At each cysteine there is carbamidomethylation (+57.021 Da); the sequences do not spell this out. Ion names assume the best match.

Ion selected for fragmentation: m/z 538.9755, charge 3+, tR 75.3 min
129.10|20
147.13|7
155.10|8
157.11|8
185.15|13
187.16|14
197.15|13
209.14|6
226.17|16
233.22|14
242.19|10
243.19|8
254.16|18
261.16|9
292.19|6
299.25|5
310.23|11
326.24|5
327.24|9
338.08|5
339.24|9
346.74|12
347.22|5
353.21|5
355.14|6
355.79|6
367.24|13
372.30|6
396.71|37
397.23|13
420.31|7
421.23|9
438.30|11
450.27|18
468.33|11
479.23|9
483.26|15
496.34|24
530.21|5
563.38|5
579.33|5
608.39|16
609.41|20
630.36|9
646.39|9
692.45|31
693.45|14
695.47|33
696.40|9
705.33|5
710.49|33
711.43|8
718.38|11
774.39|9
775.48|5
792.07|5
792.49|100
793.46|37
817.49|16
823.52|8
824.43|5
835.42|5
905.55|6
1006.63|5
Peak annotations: y1 +K = 147.13; y2 +Y = 310.23; y3 +Q = 438.30; y5 +GL = 608.39; y6 +S = 695.47; y7 +P = 792.49; y7 2+ = 396.71; y8 +L = 905.55; y9 +T = 1006.63; b4 = 397.23; b5 +V = 496.34; b6 +I = 609.41; b7 +T = 710.49; b7 2+ = 355.79; b8 +L = 823.52; y1-H2O = 129.10; y2-H2O = 292.19; y3-H2O = 420.31; y3-NH3 = 421.23; b2-NH3 = 226.17; b5-NH3 = 479.23; b7-H2O = 692.45; b7-H2O 2+ = 346.74; a5 = 468.33; b7-H2O isotope = 693.45; y6 isotope = 696.40; b7 isotope = 711.43; y7 isotope = 793.46; b8 isotope = 824.43
Potential peptides:
* NKPGVITLPSGLQYK [99%]
Modified residues: none | Chemical formula: C74H123N19O21 | Share of listed intensity explained: 63% | Bonds covered: 10 of 14 | Protein match: peptidylprolyl isomerase (AB1Y20_022100, A0AB34JHT7) | Stretches of unproven order: N1-G4, G11-L12

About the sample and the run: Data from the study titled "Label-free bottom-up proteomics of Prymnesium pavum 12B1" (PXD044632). The sample analysed here came from Prymnesium parvum. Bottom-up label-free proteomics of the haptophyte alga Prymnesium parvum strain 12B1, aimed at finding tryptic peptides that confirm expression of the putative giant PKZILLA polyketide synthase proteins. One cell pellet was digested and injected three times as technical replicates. Experimental condition: strain: 12B1; material: lyophilized cell pellet; extract: tryptic peptides (urea/SDS lysate). The protease here was trypsin. Instrument: Orbitrap Fusion (fragmentation by HCD). The fragment scans are low resolution (about ±0.5 m/z).